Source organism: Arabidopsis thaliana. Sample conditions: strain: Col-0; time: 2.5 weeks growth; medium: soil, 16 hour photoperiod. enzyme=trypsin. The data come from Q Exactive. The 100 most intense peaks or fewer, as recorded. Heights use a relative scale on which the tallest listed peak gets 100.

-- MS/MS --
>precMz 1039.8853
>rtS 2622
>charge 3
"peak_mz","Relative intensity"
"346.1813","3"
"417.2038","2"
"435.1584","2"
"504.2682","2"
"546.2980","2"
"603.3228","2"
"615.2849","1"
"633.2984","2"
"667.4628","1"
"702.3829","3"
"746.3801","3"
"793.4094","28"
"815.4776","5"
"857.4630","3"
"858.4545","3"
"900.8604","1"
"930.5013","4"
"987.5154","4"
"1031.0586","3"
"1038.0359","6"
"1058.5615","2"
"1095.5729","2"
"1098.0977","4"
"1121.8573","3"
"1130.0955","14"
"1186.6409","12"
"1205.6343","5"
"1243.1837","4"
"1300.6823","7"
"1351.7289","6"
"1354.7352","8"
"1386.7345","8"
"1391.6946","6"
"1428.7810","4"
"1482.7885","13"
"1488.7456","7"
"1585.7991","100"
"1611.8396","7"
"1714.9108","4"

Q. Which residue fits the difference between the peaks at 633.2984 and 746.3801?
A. gap=113.0817; residue=leucine or isoleucine (L/I); residue mass=113.0841

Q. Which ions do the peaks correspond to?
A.
- 1585.7991: y16
- 793.4094: y16^2+
- 1130.0955: y22^2+
- 1186.6409: y23^2+
- 1354.7352: y27-CH4SO^2+
- 1386.7345: y27^2+
- 1488.7456: y15
- 1300.6823: y25^2+
- 1391.6946: y14
- 1038.0359: y20^2+
- 1205.6343: y12
- 815.4776: y8
- 1098.0977: y22-CH4SO^2+
- 1243.1837: y24^2+
- 987.5154: y19^2+
- 930.5013: b9
- 346.1813: b3
- 857.4630: y17^2+
- 702.3829: y7
- 746.3801: b7
- 1058.5615: y11
- 603.3228: y6
- 435.1584: internal-M[+15.9949]ATD
- 633.2984: b6
- 615.2849: b6-H2O

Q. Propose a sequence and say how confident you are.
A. VVM[+15.9949]ATDLLALTM[+15.9949]LKPPGEFGADIVVGSGQR, probability 99%

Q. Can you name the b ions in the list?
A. b3, b6, b7 and b9.

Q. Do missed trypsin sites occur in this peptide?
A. No.

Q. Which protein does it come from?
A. Glycine dehydrogenase (decarboxylating) 2, mitochondrial (GLDP2, O80988), residues 316 to 345 (shared; other genes: 4).

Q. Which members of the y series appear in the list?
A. y6, y7, y8, y11, y12, y14, y15, y16, y17, y19, y20, y22, y23, y24, y25 and y27.